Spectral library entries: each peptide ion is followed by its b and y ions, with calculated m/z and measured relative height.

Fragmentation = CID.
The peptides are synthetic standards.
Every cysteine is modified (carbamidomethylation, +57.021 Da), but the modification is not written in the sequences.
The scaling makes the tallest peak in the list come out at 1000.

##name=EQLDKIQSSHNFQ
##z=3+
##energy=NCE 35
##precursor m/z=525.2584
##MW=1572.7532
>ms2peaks
productMz:258.108; ab:20; assignment:b2
productMz:294.145; ab:40; assignment:y2
productMz:360.159; ab:50; assignment:y6(2+)
productMz:364.203; ab:20; assignment:b6(2+)
productMz:371.193; ab:10; assignment:b3
productMz:408.188; ab:10; assignment:y3
productMz:424.188; ab:180; assignment:y7(2+)
productMz:471.748; ab:50; assignment:b8(2+)
productMz:480.730; ab:100; assignment:y8(2+)
productMz:486.219; ab:10; assignment:b4
productMz:545.247; ab:260; assignment:y4
productMz:602.291; ab:940; assignment:y10(2+)
productMz:614.314; ab:90; assignment:b5
productMz:632.279; ab:100; assignment:y5
productMz:640.815; ab:70; assignment:b11(2+)
productMz:658.833; ab:1000; assignment:y11(2+)
productMz:714.349; ab:360; assignment:b12(2+)
productMz:719.311; ab:250; assignment:y6
productMz:722.863; ab:10; assignment:y12(2+)
productMz:727.398; ab:20; assignment:b6
productMz:847.369; ab:70; assignment:y7

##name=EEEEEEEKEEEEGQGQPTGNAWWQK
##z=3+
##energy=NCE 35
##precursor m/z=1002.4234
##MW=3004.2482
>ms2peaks
productMz:388.135; ab:30; assignment:b3
productMz:461.251; ab:100; assignment:y3
productMz:516.704; ab:10; assignment:b8(2+)
productMz:517.178; ab:20; assignment:b4
productMz:544.270; ab:250; assignment:y9(2+)
productMz:608.299; ab:20; assignment:y10(2+)
productMz:636.810; ab:40; assignment:y11(2+)
productMz:645.746; ab:30; assignment:b10(2+)
productMz:646.220; ab:40; assignment:b5
productMz:647.330; ab:130; assignment:y4
productMz:700.839; ab:30; assignment:y12(2+)
productMz:710.268; ab:10; assignment:b11(2+)
productMz:718.367; ab:60; assignment:y5
productMz:729.350; ab:120; assignment:y13(2+)
productMz:774.789; ab:20; assignment:b12(2+)
productMz:775.263; ab:60; assignment:b6
productMz:793.871; ab:90; assignment:y14(2+)
productMz:803.300; ab:20; assignment:b13(2+)
productMz:832.410; ab:50; assignment:y6
productMz:858.392; ab:90; assignment:y15(2+)
productMz:867.329; ab:210; assignment:b14(2+)
productMz:889.432; ab:120; assignment:y7
productMz:895.840; ab:70; assignment:b15(2+)
productMz:904.305; ab:160; assignment:b7
productMz:922.914; ab:10; assignment:y16(2+)
productMz:959.869; ab:870; assignment:b16(2+)
productMz:987.435; ab:30; assignment:y17(2+)
productMz:990.479; ab:100; assignment:y8
productMz:1032.400; ab:30; assignment:b8
productMz:1051.482; ab:40; assignment:y18(2+)
productMz:1058.919; ab:50; assignment:b18(2+)
productMz:1087.532; ab:1000; assignment:y9
productMz:1116.004; ab:20; assignment:y19(2+)
productMz:1144.452; ab:70; assignment:b20(2+)
productMz:1161.443; ab:30; assignment:b9
productMz:1180.525; ab:130; assignment:y20(2+)
productMz:1215.591; ab:30; assignment:y10
productMz:1245.046; ab:30; assignment:y21(2+)
productMz:1272.612; ab:190; assignment:y11
productMz:1290.486; ab:60; assignment:b10
productMz:1366.049; ab:30; assignment:b23(2+)
productMz:1374.089; ab:50; assignment:y23(2+)
productMz:1419.528; ab:50; assignment:b11
productMz:1457.692; ab:10; assignment:y13
productMz:1548.571; ab:80; assignment:b12
productMz:1605.592; ab:20; assignment:b13
productMz:1715.777; ab:10; assignment:y15
productMz:1733.651; ab:30; assignment:b14
productMz:1790.672; ab:20; assignment:b15
productMz:1918.731; ab:20; assignment:b16

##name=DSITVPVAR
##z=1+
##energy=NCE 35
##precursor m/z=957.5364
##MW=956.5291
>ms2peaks
productMz:442.277; ab:60; assignment:y4
productMz:541.346; ab:30; assignment:y5
productMz:642.393; ab:10; assignment:y6
productMz:755.477; ab:20; assignment:y7
productMz:842.509; ab:1000; assignment:y8

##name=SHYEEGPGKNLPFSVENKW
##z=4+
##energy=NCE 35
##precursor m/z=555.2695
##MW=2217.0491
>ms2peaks
productMz:205.097; ab:30; assignment:y1
productMz:225.098; ab:40; assignment:b2
productMz:288.642; ab:10; assignment:y4(2+)
productMz:329.151; ab:10; assignment:b9(3+)
productMz:333.192; ab:30; assignment:y2
productMz:338.177; ab:270; assignment:y5(2+)
productMz:381.693; ab:240; assignment:y6(2+)
productMz:388.162; ab:20; assignment:b3
productMz:404.860; ab:30; assignment:b11(3+)
productMz:429.175; ab:20; assignment:b8(2+)
productMz:447.235; ab:260; assignment:y3
productMz:454.579; ab:10; assignment:y11(3+)
productMz:455.227; ab:10; assignment:y7(2+)
productMz:486.233; ab:80; assignment:b13(3+)
productMz:503.753; ab:130; assignment:y8(2+)
productMz:505.937; ab:100; assignment:y13(3+)
productMz:517.204; ab:40; assignment:b4
productMz:524.944; ab:20; assignment:y14(3+)
productMz:560.295; ab:40; assignment:y9(2+)
productMz:567.958; ab:30; assignment:y15(3+)
productMz:576.278; ab:850; assignment:y4
productMz:591.281; ab:210; assignment:b16(3+)
productMz:606.786; ab:530; assignment:b11(2+)
productMz:617.317; ab:10; assignment:y10(2+)
productMz:629.295; ab:20; assignment:b17(3+)
productMz:646.247; ab:110; assignment:b5
productMz:655.312; ab:260; assignment:b12(2+)
productMz:665.327; ab:20; assignment:y17(3+)
productMz:671.994; ab:200; assignment:b18(3+)
productMz:675.346; ab:240; assignment:y5
productMz:681.364; ab:20; assignment:y11(2+)
productMz:703.268; ab:80; assignment:b6
productMz:709.875; ab:30; assignment:y12(2+)
productMz:711.013; ab:10; assignment:y18(3+)
productMz:728.846; ab:1000; assignment:b13(2+)
productMz:758.401; ab:40; assignment:y13(2+)
productMz:762.378; ab:230; assignment:y6
productMz:772.362; ab:330; assignment:b14(2+)
productMz:821.897; ab:150; assignment:b15(2+)
productMz:857.342; ab:20; assignment:b8
productMz:886.418; ab:40; assignment:b16(2+)
productMz:909.446; ab:30; assignment:y7
productMz:943.439; ab:40; assignment:b17(2+)
productMz:1212.564; ab:10; assignment:b11

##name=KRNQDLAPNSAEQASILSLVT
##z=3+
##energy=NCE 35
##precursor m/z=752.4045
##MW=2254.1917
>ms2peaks
productMz:413.730; ab:32; assignment:b7(2+)
productMz:562.794; ab:11; assignment:b10(2+)
productMz:598.313; ab:21; assignment:b11(2+)
productMz:642.332; ab:97; assignment:b5
productMz:662.834; ab:32; assignment:b12(2+)
productMz:726.863; ab:21; assignment:b13(2+)
productMz:732.450; ab:11; assignment:y7
productMz:762.382; ab:21; assignment:b14(2+)
productMz:805.898; ab:32; assignment:b15(2+)
productMz:826.453; ab:32; assignment:b7
productMz:862.440; ab:97; assignment:b16(2+)
productMz:918.982; ab:108; assignment:b17(2+)
productMz:962.498; ab:161; assignment:b18(2+)
productMz:1019.040; ab:1000; assignment:b19(2+)
productMz:1068.574; ab:280; assignment:b20(2+)

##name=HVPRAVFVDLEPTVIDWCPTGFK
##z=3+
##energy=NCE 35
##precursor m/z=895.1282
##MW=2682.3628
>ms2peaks
productMz:330.701; ab:59; assignment:b6(2+)
productMz:351.203; ab:59; assignment:y3
productMz:452.250; ab:59; assignment:y4
productMz:453.769; ab:29; assignment:b8(2+)
productMz:511.283; ab:235; assignment:b9(2+)
productMz:549.303; ab:235; assignment:y5
productMz:562.266; ab:59; assignment:y9(2+)
productMz:567.825; ab:147; assignment:b10(2+)
productMz:611.800; ab:59; assignment:y10(2+)
productMz:632.346; ab:1000; assignment:b11(2+)
productMz:660.394; ab:88; assignment:b6
productMz:680.872; ab:59; assignment:b12(2+)
productMz:709.334; ab:323; assignment:y6
productMz:710.850; ab:765; assignment:y12(2+)
productMz:731.396; ab:206; assignment:b13(2+)
productMz:775.371; ab:147; assignment:y13(2+)
productMz:780.930; ab:735; assignment:b14(2+)
productMz:807.462; ab:88; assignment:b7
productMz:837.472; ab:559; assignment:b15(2+)
productMz:906.531; ab:88; assignment:b8
productMz:938.961; ab:59; assignment:y16(2+)
productMz:988.025; ab:235; assignment:b17(2+)
productMz:1010.440; ab:441; assignment:y8
productMz:1012.495; ab:59; assignment:y17(2+)
productMz:1021.558; ab:118; assignment:b9
productMz:1062.030; ab:88; assignment:y18(2+)
productMz:1068.041; ab:353; assignment:b18(2+)
productMz:1097.548; ab:88; assignment:y19(2+)
productMz:1116.567; ab:29; assignment:b19(2+)
productMz:1123.524; ab:618; assignment:y9
productMz:1134.642; ab:118; assignment:b10
productMz:1167.091; ab:59; assignment:b20(2+)
productMz:1195.602; ab:59; assignment:b21(2+)
productMz:1222.593; ab:206; assignment:y10
productMz:1224.125; ab:441; assignment:y21(2+)
productMz:1263.684; ab:706; assignment:b11
productMz:1269.136; ab:59; assignment:b22(2+)
productMz:1273.659; ab:59; assignment:y22(2+)
productMz:1323.640; ab:59; assignment:y11
productMz:1420.693; ab:441; assignment:y12
productMz:1549.736; ab:29; assignment:y13

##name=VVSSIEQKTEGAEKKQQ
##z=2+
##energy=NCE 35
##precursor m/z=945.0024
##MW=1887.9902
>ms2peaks
productMz:275.135; ab:10; assignment:y2
productMz:403.230; ab:110; assignment:y3
productMz:486.292; ab:20; assignment:b5
productMz:486.772; ab:10; assignment:b9(2+)
productMz:509.762; ab:10; assignment:y9(2+)
productMz:531.325; ab:160; assignment:y4
productMz:579.804; ab:20; assignment:b11(2+)
productMz:615.335; ab:40; assignment:b6
productMz:637.839; ab:30; assignment:y11(2+)
productMz:660.367; ab:70; assignment:y5
productMz:702.360; ab:50; assignment:y12(2+)
productMz:731.405; ab:30; assignment:y6
productMz:743.393; ab:60; assignment:b7
productMz:758.902; ab:50; assignment:y13(2+)
productMz:788.426; ab:320; assignment:y7
productMz:802.418; ab:110; assignment:y14(2+)
productMz:807.938; ab:340; assignment:b15(2+)
productMz:845.934; ab:360; assignment:y15(2+)
productMz:871.968; ab:1000; assignment:b16(2+)
productMz:895.468; ab:60; assignment:y16(2+)
productMz:917.469; ab:110; assignment:y8
productMz:972.536; ab:90; assignment:b9
productMz:1018.516; ab:290; assignment:y9
productMz:1101.579; ab:230; assignment:b10
productMz:1146.611; ab:170; assignment:y10
productMz:1158.600; ab:30; assignment:b11
productMz:1229.637; ab:70; assignment:b12
productMz:1274.670; ab:120; assignment:y11
productMz:1358.680; ab:150; assignment:b13
productMz:1403.713; ab:140; assignment:y12
productMz:1486.775; ab:170; assignment:b14
productMz:1516.797; ab:20; assignment:y13
productMz:1614.870; ab:180; assignment:b15
productMz:1690.861; ab:30; assignment:y15

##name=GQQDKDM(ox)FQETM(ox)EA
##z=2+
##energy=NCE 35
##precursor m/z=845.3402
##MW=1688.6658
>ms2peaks
productMz:314.146; ab:20; assignment:b3
productMz:366.133; ab:80; assignment:y3
productMz:429.173; ab:40; assignment:b4
productMz:467.181; ab:200; assignment:y4
productMz:557.268; ab:40; assignment:b5
productMz:596.223; ab:130; assignment:y5
productMz:612.253; ab:20; assignment:b10(2+)
productMz:662.777; ab:90; assignment:b11(2+)
productMz:672.295; ab:230; assignment:b6
productMz:688.771; ab:30; assignment:y11(2+)
productMz:724.282; ab:240; assignment:y6
productMz:736.295; ab:450; assignment:b12(2+)
productMz:752.800; ab:590; assignment:y12(2+)
productMz:800.816; ab:1000; assignment:b13(2+)
productMz:816.829; ab:40; assignment:y13(2+)
productMz:819.330; ab:230; assignment:b7
productMz:871.350; ab:110; assignment:y7
productMz:966.399; ab:340; assignment:b8
productMz:1018.386; ab:120; assignment:y8
productMz:1094.457; ab:490; assignment:b9
productMz:1133.413; ab:90; assignment:y9
productMz:1223.500; ab:500; assignment:b10
productMz:1261.508; ab:80; assignment:y10
productMz:1324.547; ab:210; assignment:b11
productMz:1376.534; ab:60; assignment:y11
productMz:1471.583; ab:20; assignment:b12
productMz:1504.593; ab:80; assignment:y12

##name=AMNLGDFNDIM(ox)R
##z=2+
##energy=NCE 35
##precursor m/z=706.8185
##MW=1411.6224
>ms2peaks
productMz:317.128; ab:200; assignment:b3
productMz:322.154; ab:70; assignment:y2
productMz:406.192; ab:20; assignment:y6(2+)
productMz:430.212; ab:160; assignment:b4
productMz:435.238; ab:120; assignment:y3
productMz:487.233; ab:70; assignment:b5
productMz:492.216; ab:10; assignment:y8(2+)
productMz:548.758; ab:70; assignment:y9(2+)
productMz:550.265; ab:180; assignment:y4
productMz:602.260; ab:130; assignment:b6
productMz:605.780; ab:520; assignment:y10(2+)
productMz:664.308; ab:300; assignment:y5
productMz:671.300; ab:60; assignment:y11(2+)
productMz:749.329; ab:40; assignment:b7
productMz:811.377; ab:290; assignment:y6
productMz:863.372; ab:60; assignment:b8
productMz:926.404; ab:290; assignment:y7
productMz:978.399; ab:70; assignment:b9
productMz:983.425; ab:1000; assignment:y8
productMz:1091.483; ab:50; assignment:b10
productMz:1096.509; ab:200; assignment:y9
productMz:1210.552; ab:50; assignment:y10
productMz:1238.518; ab:50; assignment:b11

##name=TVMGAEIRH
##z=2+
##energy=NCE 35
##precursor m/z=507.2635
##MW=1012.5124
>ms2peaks
productMz:156.077; ab:50; assignment:y1
productMz:201.123; ab:170; assignment:b2
productMz:312.178; ab:70; assignment:y2
productMz:313.174; ab:20; assignment:y5(2+)
productMz:332.164; ab:30; assignment:b3
productMz:341.685; ab:30; assignment:y6(2+)
productMz:389.185; ab:30; assignment:b4
productMz:407.205; ab:1000; assignment:y7(2+)
productMz:425.262; ab:130; assignment:y3
productMz:429.729; ab:20; assignment:b8(2+)
productMz:456.740; ab:30; assignment:y8(2+)
productMz:460.222; ab:20; assignment:b5
productMz:554.305; ab:130; assignment:y4
productMz:589.265; ab:30; assignment:b6
productMz:625.342; ab:80; assignment:y5
productMz:682.363; ab:350; assignment:y6
productMz:702.349; ab:10; assignment:b7
productMz:813.404; ab:520; assignment:y7
productMz:858.450; ab:170; assignment:b8

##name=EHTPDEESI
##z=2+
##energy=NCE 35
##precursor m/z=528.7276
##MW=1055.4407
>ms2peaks
productMz:219.134; ab:596; assignment:y2
productMz:267.109; ab:43; assignment:b2
productMz:348.177; ab:128; assignment:y3
productMz:368.156; ab:85; assignment:b3
productMz:419.664; ab:85; assignment:b7(2+)
productMz:463.180; ab:724; assignment:b8(2+)
productMz:464.206; ab:362; assignment:y8(2+)
productMz:477.219; ab:64; assignment:y4
productMz:580.236; ab:85; assignment:b5
productMz:689.299; ab:85; assignment:y6
productMz:709.279; ab:213; assignment:b6
productMz:790.346; ab:43; assignment:y7
productMz:838.321; ab:1000; assignment:b7
productMz:925.353; ab:873; assignment:b8